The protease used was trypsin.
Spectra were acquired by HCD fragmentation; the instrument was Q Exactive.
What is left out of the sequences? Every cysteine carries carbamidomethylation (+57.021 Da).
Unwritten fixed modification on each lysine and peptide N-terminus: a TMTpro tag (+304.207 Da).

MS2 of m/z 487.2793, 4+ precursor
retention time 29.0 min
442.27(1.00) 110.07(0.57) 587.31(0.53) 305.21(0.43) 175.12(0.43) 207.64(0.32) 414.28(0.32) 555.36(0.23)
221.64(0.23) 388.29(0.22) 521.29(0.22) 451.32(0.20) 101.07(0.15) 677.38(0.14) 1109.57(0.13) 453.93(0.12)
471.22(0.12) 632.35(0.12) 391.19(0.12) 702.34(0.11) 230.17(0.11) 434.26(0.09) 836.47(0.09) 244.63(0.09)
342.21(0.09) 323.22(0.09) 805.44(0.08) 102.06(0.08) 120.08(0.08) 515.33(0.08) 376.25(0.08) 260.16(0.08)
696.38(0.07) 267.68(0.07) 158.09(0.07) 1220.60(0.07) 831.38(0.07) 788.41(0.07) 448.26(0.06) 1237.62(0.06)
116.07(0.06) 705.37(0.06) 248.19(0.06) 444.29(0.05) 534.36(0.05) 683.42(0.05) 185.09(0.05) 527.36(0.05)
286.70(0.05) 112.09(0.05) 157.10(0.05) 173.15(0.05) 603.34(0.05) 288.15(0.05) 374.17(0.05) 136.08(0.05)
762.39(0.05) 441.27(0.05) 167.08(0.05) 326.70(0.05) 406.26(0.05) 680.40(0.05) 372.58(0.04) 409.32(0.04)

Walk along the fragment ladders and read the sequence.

The neutral mass is 1945.088 Da for the 4+ precursor at m/z 487.2793.

y ions read from the C-terminal end; the starting point is water plus a proton (19.018):
y1 175.12: +156.10 = R
y3 391.19: +216.07 = a gap that could be D + T, or E + S
y5 587.31: +196.12 = a gap that could be P + V
y6 702.34: +115.03 = D
y7 831.38: +129.04 = E
Interval from the last y ion to the full peptide (MH+): 1114.72 = an unresolved gap

The b series goes from the N-terminus, and its starting value is a proton (1.007):
b1 442.27: +441.26 = H with the terminal +304.21
b2 555.36: +113.09 = L/I
b3 683.42: +128.06 = Q

b 683.42 plus y 831.38 differs from the neutral mass plus two protons by 432.30 = K(+304.21)

That gives HLQKED{196.12}{216.07}R; these steps do not settle the rest. I and L are not distinguished.

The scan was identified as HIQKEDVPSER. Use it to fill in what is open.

- VP: calculated 196.121, observed 196.12
- SE: calculated 216.075, observed 216.07
The whole peptide comes to 1945.088 Da, against 1945.088 measured.

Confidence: 99%
Ion assignments:
ion	m/z
y1 +R	175.12
y3 +SE	391.19
y4^2 +P	244.63
y5 +V	587.31
y6 +D	702.34
y7 +E	831.38
y8^2 +K	632.35
y9^2 +Q	696.38
b1 +H	442.27
b1^2	221.64
b2 +I	555.36
b3 +Q	683.42
b3^2	342.21
b4^3 +K	372.58
b6^2 +ED	680.40
b6^3	453.93
y1-NH3	158.09
y3-NH3	374.17
y4-NH3	471.22
a1	414.28
a2	527.36
int PS-CO	157.10
int PS-H2O	167.08
int PS	185.09
int KED	677.38
int QKED	805.44
immonium Q	101.07
immonium E	102.06
immonium H	110.07
immonium R-NH3	112.09
cleaved tag	305.21